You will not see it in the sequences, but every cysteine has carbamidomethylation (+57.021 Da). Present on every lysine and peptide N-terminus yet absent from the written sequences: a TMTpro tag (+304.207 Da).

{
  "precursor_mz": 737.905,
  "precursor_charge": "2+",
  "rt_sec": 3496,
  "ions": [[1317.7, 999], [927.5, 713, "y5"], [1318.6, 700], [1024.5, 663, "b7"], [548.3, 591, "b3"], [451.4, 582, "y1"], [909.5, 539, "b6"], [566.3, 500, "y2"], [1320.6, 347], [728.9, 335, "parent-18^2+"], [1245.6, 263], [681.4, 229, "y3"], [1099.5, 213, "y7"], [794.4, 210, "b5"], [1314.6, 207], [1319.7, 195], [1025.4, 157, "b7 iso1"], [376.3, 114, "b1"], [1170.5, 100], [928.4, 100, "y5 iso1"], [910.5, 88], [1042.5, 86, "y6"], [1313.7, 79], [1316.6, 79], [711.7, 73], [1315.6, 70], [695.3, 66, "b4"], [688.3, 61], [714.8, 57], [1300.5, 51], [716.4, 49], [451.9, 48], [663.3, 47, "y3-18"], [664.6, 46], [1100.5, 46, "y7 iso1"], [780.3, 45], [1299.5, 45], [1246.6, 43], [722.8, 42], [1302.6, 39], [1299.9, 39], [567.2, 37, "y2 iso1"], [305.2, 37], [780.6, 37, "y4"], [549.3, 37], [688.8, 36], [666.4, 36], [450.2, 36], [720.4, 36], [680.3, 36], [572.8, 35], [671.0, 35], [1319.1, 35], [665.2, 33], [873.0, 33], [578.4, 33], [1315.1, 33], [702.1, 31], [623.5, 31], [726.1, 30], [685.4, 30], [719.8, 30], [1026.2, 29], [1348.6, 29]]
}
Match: AGDFVDDK
P(correct): 0.99
PTMs: only the fixed ones; Molecular formula: C53[13C]14H105N11[15N]4O21; Species: Streptomyces formicae; Order taken from the database: none

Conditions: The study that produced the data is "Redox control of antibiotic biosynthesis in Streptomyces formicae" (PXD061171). In terms of species, the sample is from Streptomyces formicae. The sample: material: whole-cell biomass; medium: SFM agar; time: 5 days growth. Proteolysis: trypsin. For these measurements the instrument was Orbitrap Eclipse and fragmentation was done by CID. Fragment m/z values are accurate only to about 0.5.